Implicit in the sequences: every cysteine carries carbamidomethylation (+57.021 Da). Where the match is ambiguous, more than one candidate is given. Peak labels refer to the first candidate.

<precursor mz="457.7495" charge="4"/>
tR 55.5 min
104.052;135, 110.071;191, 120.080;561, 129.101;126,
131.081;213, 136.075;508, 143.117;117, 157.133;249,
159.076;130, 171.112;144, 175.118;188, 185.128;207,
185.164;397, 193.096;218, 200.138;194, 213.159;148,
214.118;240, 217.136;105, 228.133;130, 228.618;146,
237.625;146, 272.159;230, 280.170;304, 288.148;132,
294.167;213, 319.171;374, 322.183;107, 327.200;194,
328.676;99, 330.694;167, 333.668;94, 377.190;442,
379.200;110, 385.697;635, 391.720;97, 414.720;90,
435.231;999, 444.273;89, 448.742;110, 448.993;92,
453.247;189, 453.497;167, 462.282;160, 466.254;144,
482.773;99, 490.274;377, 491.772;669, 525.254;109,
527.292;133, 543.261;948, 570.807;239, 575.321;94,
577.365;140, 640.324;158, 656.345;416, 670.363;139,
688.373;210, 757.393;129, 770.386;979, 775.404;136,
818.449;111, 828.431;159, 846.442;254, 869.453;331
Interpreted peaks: y8++ = 435.231, y7 = 770.386, y5 = 543.261, y9++ = 491.772, y7++ = 385.697, imm Y = 136.075, b3 = 377.190, y6 = 656.345, int(LV-CO) = 185.164, b4 = 490.274, y3 = 319.171, y8 = 869.453, b8 = 846.442, int(AL-CO) = 157.133, int(VN) = 214.118, y11++ = 570.807, int(SAL) = 272.159, a2 = 193.096, b5++ = 294.167, int(SA-CO) = 131.081, b6 = 688.373, int(AL) = 185.128, int(NL-CO) = 200.138, int(LVN) = 327.200, imm H = 110.071, precursor-H2O++++ = 453.247, y1 = 175.118, precursor-NH3++++ = 453.497, a4 = 462.282, b8-H2O = 828.431, int(LV) = 213.159, y4++ = 228.618, b6-H2O = 670.363, b7 = 775.404, y10++ = 527.292, int(SA) = 159.076, int(NL) = 228.133, b7-H2O = 757.393, a8 = 818.449, b7-H2O++ = 379.200, y5-H2O = 525.254, y6++ = 328.676, b8-H2O++ = 414.720
Proposed peptide: GYRLPTSALVNLSHGSR
Posterior probability: 0.99
Runners-up: -
Modified residues: none
Chemical formula: C79H130N26O24
Error: -3.4 ppm
Explained intensity: 80%
Bonds covered: 13 of 16
From protein: 5'-3' exoribonuclease 1 (XRN1, Q8IZH2)
Residues: 1161-1177
Order not shown by the fragments: G1-R3, G15-S16

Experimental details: In terms of species, the sample is from Homo sapiens. Peptides were generated by digestion with trypsin. Spectra were acquired by HCD fragmentation.